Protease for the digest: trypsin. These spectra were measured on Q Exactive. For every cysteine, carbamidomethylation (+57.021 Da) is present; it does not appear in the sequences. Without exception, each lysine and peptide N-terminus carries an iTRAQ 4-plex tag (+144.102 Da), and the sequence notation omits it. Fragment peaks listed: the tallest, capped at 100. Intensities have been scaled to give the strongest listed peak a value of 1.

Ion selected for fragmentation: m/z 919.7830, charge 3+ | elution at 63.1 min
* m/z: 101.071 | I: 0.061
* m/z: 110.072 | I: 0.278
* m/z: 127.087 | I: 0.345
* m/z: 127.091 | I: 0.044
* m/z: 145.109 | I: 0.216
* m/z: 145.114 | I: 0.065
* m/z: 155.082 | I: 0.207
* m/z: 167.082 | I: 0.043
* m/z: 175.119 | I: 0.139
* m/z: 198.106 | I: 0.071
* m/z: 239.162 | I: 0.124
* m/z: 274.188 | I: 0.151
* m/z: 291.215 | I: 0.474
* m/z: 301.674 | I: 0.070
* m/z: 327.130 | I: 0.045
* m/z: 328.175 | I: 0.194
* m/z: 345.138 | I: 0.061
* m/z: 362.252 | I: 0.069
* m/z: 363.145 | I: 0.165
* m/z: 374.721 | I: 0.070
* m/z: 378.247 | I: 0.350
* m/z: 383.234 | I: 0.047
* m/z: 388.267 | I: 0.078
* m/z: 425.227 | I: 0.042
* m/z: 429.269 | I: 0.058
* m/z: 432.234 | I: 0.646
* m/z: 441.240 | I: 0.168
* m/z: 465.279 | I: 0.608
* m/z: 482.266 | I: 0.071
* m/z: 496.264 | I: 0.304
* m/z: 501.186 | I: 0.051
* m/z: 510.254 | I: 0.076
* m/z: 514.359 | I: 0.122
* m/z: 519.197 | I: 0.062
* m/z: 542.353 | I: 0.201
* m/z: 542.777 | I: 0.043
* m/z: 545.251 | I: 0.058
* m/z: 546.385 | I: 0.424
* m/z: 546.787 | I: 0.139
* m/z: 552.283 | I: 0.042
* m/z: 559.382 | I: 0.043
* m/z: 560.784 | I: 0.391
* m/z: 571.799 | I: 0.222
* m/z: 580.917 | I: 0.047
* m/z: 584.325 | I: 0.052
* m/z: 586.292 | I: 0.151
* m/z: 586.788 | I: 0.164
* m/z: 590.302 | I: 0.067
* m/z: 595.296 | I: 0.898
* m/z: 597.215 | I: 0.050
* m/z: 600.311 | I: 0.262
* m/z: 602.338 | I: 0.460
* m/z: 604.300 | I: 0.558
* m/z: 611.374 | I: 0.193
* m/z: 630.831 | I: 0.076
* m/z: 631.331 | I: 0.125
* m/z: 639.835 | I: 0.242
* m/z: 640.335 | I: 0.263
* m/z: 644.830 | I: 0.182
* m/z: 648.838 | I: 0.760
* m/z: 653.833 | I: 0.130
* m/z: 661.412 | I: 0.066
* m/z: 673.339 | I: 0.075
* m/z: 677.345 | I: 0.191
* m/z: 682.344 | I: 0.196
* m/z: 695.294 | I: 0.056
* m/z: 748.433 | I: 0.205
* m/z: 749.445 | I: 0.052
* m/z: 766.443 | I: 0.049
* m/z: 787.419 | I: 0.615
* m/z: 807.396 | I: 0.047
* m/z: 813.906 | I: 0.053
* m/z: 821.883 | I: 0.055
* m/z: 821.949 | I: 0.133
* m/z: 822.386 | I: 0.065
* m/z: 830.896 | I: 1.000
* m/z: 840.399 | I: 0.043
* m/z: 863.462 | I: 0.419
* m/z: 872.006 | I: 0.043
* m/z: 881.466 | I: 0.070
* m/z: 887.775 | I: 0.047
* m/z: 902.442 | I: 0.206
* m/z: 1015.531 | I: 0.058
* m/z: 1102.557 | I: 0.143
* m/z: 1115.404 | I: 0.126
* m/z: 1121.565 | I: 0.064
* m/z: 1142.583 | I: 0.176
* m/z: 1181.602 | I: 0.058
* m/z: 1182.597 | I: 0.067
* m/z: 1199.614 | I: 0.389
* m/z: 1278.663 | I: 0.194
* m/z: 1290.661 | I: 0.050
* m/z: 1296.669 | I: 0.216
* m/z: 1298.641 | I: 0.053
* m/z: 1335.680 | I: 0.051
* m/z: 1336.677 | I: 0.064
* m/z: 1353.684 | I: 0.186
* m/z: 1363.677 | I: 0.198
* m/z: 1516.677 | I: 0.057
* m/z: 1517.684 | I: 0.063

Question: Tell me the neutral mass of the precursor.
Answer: 2756.327 Da, obtained as 3 × (m/z − 1.00728).

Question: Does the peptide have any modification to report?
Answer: Yes, it bears phosphorylation on S4.

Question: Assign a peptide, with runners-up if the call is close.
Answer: RQLS[Phospho]HDQESVGPPSLDGQHSSK, 99%

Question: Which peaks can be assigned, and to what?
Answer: 101.071 -> Imm-Q; 110.072 -> Imm-H; 127.087 -> internal GP-CO; 145.109 -> whole tag; 155.082 -> internal GP; 274.188 -> y1-NH3; 291.215 -> y1; 301.674 -> y4²⁺; 327.130 -> internal QES-H2O; 345.138 -> internal QES; 374.721 -> b5-H3PO4²⁺; 378.247 -> y2; 429.269 -> b2; 432.234 -> b6-H3PO4²⁺; 465.279 -> y3; 496.264 -> b7-H3PO4²⁺; 510.254 -> internal PPSLD; 514.359 -> a3; 542.353 -> b3; 542.777 -> y9-H2O²⁺; 545.251 -> b7²⁺; 560.784 -> b8-H3PO4²⁺; 584.325 -> y4-H2O; 600.311 -> y10²⁺; 602.338 -> y4; 604.300 -> b9-H3PO4²⁺; 611.374 -> b4-H3PO4; 639.835 -> y11-H2O²⁺; 640.335 -> y11-H2O²⁺ 13C; 648.838 -> y11²⁺; 653.833 -> b10-H3PO4²⁺; 677.345 -> y12²⁺; 682.344 -> b11-H3PO4²⁺; 748.433 -> b5-H3PO4; 787.419 -> y6; 863.462 -> b6-H3PO4; 902.442 -> y7; 1015.531 -> y8; 1102.557 -> y9; 1181.602 -> y10-H2O; 1182.597 -> y10-NH3; 1199.614 -> y10; 1278.663 -> y11-H2O; 1296.669 -> y11; 1335.680 -> y12-H2O; 1336.677 -> y12-H2O 13C; 1353.684 -> y12; 1363.677 -> b11-H3PO4

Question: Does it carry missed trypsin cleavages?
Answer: The enzyme failed to cut after R1, giving a count of 1.

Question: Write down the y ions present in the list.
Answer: y1, y2, y3, y4, y6, y7, y8, y9, y10, y11 and y12.

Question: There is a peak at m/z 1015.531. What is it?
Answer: The signal at m/z 1015.531 is annotated y8: the last 8 residues (LDGQHSSK), charge 1+.

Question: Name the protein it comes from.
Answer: Rho GTPase-activating protein 21 (Arhgap21, Q6DFV3), residues 848 to 869.